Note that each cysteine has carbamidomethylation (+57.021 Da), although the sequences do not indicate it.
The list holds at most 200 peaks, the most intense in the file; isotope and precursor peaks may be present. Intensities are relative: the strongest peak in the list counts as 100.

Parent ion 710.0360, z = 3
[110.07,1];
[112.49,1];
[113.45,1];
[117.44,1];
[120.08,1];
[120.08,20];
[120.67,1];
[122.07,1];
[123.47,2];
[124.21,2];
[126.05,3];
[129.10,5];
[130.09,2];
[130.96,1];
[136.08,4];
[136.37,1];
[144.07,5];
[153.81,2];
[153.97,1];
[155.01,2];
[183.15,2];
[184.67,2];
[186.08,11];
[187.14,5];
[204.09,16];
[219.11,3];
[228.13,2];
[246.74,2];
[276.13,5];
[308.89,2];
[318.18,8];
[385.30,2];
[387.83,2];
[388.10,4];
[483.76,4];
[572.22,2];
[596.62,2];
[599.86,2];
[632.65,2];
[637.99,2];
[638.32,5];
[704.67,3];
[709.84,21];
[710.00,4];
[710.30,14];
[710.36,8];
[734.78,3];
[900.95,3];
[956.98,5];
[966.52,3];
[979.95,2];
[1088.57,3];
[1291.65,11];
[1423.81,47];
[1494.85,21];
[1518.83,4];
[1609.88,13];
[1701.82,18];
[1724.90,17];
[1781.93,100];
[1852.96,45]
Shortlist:
- AGFAGDDAPQAVFPSIVGRPR [90%]
Mods: none | Error: +0.0 ppm | Share of listed intensity explained: 58% | Protein's organism: Homo sapiens
Peak annotations: 120.08 immonium F, 219.11 int(FA), 276.13 b3, 318.18 int(AVF), 599.86 y11^2, 1423.81 y13, 1494.85 y14, 1609.88 y15, 1724.90 y16, 1781.93 y17, 1852.96 y18

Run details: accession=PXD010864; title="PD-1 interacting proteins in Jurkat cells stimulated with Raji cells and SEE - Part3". Species of origin: Homo sapiens. Sample conditions: strain: Jurkat T cells with Raji B cells; material: cell lysate; extract: Strep-Tactin affinity purification of PD-1 complexes. Digest: trypsin. Run on Orbitrap Fusion Lumos. Peaks come from MaxQuant's processed lists, in which most multiply charged fragments are given as 1+.